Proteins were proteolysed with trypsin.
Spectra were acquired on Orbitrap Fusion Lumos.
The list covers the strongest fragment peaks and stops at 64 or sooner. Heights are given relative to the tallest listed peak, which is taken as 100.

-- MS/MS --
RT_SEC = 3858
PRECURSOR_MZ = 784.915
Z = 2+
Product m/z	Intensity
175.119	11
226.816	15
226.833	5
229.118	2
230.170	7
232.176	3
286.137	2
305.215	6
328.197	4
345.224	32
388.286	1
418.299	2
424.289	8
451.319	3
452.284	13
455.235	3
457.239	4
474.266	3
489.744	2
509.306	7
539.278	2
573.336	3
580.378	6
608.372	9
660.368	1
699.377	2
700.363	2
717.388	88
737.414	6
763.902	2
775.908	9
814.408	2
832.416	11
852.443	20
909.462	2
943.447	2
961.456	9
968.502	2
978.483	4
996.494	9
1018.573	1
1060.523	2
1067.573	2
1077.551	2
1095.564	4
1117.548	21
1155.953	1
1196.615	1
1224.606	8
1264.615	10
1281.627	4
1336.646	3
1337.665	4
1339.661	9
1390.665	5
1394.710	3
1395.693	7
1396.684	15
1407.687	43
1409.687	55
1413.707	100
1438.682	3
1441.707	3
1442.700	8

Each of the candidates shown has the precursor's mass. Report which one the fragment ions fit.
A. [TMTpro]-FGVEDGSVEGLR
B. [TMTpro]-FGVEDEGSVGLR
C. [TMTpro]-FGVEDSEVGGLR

A fits best.

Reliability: 99%
Fragment ions:
| m/z | ion |
|---|---|
| 717.388 | y7 |
| 345.224 | y3 |
| 1117.548 | y11 |
| 852.443 | b5 |
| 452.284 | b1 |
| 175.119 | y1 |
| 832.416 | y8 |
| 775.908 | precursor-H2O(2+) |
| 608.372 | b3 |
| 996.494 | b7 |
| 961.456 | y9 |
| 1224.606 | b9 |
| 424.289 | a1 |
| 509.306 | b2 |
| 737.414 | b4 |
| 305.215 | whole tag |
| 580.378 | a3 |
| 1095.564 | b8 |
| 978.483 | b7-H2O |
| 328.197 | y3-NH3 |
| 1281.627 | b10 |
| 457.239 | y4-NH3 |
| 474.266 | y4 |
| 1394.710 | b11 |
| 573.336 | y5 |
| 699.377 | y7-H2O |
| 909.462 | b6 |
| 1060.523 | y10 |
| 968.502 | a7 |
| 814.408 | y8-H2O |
| 700.363 | y7-NH3 |
| 943.447 | y9-H2O |
| 229.118 | internal VE |
| 1067.573 | a8 |
| 1077.551 | b8-H2O |
| 1196.615 | a9 |
| 660.368 | y6 |